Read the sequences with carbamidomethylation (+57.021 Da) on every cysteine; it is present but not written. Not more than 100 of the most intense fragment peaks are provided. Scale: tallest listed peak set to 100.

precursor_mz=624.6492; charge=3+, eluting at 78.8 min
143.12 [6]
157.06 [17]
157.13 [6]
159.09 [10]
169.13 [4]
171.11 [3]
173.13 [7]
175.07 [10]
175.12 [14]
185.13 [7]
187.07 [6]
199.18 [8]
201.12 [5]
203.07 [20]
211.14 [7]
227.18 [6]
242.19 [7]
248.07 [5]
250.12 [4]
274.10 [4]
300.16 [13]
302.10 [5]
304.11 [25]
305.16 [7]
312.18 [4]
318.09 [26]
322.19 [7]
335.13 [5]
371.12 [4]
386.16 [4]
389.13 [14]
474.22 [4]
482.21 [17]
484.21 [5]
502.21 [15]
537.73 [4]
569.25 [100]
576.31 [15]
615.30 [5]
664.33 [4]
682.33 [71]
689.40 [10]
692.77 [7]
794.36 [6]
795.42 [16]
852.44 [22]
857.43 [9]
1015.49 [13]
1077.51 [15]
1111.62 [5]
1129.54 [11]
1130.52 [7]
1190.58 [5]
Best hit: SDDALLKNYGLLSCFR
Estimated probability: 99%
Next best: none in contention
Elemental formula: C82H130N22O26S
Monoisotopic mass: 1870.9247 Da
Error: +0.6 ppm
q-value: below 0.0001
Neutral mass: 1870.926 Da
Residues the ladder does not order: S1-D2
Peak identities:
m/z 143.12: int. GL-CO
m/z 157.13: int. AL-CO
m/z 171.11: int. GL
m/z 173.13: int. LS-CO
m/z 175.07: a2
m/z 175.12: y1
m/z 185.13: int. AL
m/z 187.07: int. DA
m/z 199.18: int. LL-CO
m/z 201.12: int. LS
m/z 203.07: b2
m/z 227.18: int. LL
m/z 242.19: int. LK
m/z 248.07: int. SC
m/z 300.16: int. DAL
m/z 302.10: int. DDA
m/z 305.16: y2-NH3
m/z 318.09: b3
m/z 322.19: y2
m/z 335.13: int. NYG
m/z 371.12: b4-H2O
m/z 389.13: b4
m/z 482.21: y3
m/z 484.21: b5-H2O
m/z 502.21: b5
m/z 569.25: y4
m/z 615.30: b6
m/z 664.33: y5-H2O
m/z 682.33: y5
m/z 795.42: y6
m/z 852.44: y7
m/z 857.43: b8
m/z 1015.49: y8
m/z 1077.51: b10
m/z 1129.54: y9

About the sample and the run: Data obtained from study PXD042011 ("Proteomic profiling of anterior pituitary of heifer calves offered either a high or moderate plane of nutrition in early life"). Taxonomy: Bos taurus. Recorded for this sample: material: anterior pituitary; time: 21 weeks of age. Peptides were produced with trypsin as the protease. Mass spectrometer Q Exactive HF, fragmentation HCD.